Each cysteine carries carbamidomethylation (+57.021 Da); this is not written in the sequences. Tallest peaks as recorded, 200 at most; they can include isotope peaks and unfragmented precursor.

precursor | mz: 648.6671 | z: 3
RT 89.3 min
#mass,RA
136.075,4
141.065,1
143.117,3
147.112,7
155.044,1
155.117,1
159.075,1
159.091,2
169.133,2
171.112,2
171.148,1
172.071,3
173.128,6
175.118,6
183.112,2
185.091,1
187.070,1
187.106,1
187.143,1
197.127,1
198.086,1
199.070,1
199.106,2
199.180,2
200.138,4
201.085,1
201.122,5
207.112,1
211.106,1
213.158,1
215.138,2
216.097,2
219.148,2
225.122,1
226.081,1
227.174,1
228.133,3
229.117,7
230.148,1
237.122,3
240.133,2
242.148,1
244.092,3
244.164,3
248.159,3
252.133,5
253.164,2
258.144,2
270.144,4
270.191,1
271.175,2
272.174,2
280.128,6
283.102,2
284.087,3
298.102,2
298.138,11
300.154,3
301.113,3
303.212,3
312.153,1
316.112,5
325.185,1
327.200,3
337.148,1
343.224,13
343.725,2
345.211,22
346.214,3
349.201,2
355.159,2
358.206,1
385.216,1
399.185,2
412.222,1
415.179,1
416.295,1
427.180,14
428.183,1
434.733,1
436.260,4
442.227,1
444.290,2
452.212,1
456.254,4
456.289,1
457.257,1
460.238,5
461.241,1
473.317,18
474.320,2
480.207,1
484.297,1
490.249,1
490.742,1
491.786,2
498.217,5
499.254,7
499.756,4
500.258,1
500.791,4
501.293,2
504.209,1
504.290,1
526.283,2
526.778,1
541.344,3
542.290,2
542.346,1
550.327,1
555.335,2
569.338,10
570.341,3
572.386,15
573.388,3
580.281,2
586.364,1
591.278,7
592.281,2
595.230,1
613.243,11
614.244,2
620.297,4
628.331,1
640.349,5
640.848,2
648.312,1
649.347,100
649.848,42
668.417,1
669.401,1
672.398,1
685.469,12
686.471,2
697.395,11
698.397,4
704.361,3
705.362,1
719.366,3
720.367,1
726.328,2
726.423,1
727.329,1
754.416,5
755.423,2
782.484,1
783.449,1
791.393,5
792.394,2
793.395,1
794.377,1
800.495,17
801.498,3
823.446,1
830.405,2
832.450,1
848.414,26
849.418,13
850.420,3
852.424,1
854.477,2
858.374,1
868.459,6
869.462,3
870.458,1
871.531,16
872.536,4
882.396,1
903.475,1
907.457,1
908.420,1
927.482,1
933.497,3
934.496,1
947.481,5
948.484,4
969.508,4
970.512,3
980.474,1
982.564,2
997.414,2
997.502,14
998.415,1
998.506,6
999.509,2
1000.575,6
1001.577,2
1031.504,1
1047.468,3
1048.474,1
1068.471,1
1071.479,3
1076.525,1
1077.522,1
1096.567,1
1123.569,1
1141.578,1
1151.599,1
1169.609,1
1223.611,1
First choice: IRDALQGNEVGSIMDPTK (firm, 99%)
Calculated mass: 1942.9782 Da
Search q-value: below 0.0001
Observed mass: 1942.979 Da
Residues whose order the peaks leave open: I1-R2
Assigned peaks:
| m/z | ion |
|---|---|
| 147.112 | y1 |
| 230.148 | y2-18 |
| 240.133 | int(GSI-18) |
| 248.159 | y2 |
| 253.164 | b2-17 |
| 258.144 | int(GSI) |
| 270.191 | b2 |
| 283.102 | int(GNE-18) |
| 300.154 | int(DAL) |
| 301.113 | int(GNE) |
| 327.200 | y3-18 |
| 345.211 | y3 |
| 346.214 | y3 M+1 |
| 349.201 | b6^2 |
| 385.216 | b3 |
| 434.733 | b8^2 |
| 442.227 | y4-18 |
| 456.254 | b4 |
| 457.257 | b4 M+1 |
| 460.238 | y4 |
| 461.241 | y4 M+1 |
| 490.249 | b9-18^2 |
| 490.742 | b9-17^2 |
| 499.254 | b9^2 |
| 499.756 | b9^2 M+1 |
| 500.258 | b9^2 M+2 |
| 541.344 | a5 |
| 542.346 | a5 M+1 |
| 569.338 | b5 |
| 570.341 | b5 M+1 |
| 591.278 | y5 |
| 592.281 | y5 M+1 |
| 669.401 | a6 |
| 697.395 | b6 |
| 698.397 | b6 M+1 |
| 704.361 | y6 |
| 705.362 | y6 M+1 |
| 726.423 | a7 |
| 754.416 | b7 |
| 755.423 | b7 M+1 |
| 791.393 | y7 |
| 792.394 | y7 M+1 |
| 793.395 | y7 M+2 |
| 830.405 | y8-18 |
| 848.414 | y8 |
| 849.418 | y8 M+1 |
| 850.420 | y8 M+2 |
| 868.459 | b8 |
| 869.462 | b8 M+1 |
| 870.458 | b8 M+2 |
| 947.481 | y9 |
| 948.484 | y9 M+1 |
| 969.508 | a9 |
| 970.512 | a9 M+1 |
| 980.474 | b9-17 |
| 997.502 | b9 |
| 998.506 | b9 M+1 |
| 999.509 | b9 M+2 |
| 1076.525 | y10 |
| 1077.522 | y10 M+1 |
| 1096.567 | b10 |

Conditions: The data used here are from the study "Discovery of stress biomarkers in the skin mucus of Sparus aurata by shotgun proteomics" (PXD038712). The material is from Sparus aurata. Sample details: material: skin mucus; treatment: hypoxia. Enzyme used for proteolysis: trypsin. Acquired on Q Exactive.